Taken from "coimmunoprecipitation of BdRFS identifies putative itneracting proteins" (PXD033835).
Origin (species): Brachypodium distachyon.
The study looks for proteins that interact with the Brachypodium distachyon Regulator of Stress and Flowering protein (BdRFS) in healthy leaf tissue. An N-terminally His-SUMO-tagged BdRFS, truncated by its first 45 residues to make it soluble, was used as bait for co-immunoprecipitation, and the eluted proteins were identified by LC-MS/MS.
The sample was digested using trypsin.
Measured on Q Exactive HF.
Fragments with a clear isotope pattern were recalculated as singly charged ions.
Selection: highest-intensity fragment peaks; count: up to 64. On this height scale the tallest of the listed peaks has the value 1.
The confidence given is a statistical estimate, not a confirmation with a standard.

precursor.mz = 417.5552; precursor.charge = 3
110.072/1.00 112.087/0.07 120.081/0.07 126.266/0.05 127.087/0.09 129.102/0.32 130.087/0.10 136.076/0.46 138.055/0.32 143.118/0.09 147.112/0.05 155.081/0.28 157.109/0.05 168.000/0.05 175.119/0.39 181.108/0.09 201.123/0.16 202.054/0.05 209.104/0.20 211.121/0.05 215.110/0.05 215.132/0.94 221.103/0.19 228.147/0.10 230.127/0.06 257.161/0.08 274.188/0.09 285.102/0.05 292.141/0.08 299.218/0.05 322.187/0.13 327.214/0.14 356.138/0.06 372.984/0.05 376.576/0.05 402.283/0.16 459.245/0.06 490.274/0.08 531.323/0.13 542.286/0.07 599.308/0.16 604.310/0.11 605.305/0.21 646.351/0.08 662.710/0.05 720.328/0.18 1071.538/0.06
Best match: ARVYDDEVRK
How sure: almost certain, 99%
Other possibilities: none found
Calculated mass: 1249.6415 Da
Precursor mass error: +1.8 ppm
Matched intensity: 31%
Cleavages seen: 7 of 9
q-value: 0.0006
Measured neutral mass: 1249.644 Da
Order not fixed by the main ion series: A1-R2, V8-R9
Assignments:
immonium Y: 136.076
y1-H2O: 129.102
b5: 605.305
b6: 720.328
y3: 402.283
b3: 327.214
y4: 531.323
b2: 228.147
y1-NH3: 130.087
b4: 490.274
y5: 646.351
y4-H2O++: 257.161
immonium R-NH3: 112.087
y1: 147.112
b2-NH3: 211.121
a3: 299.218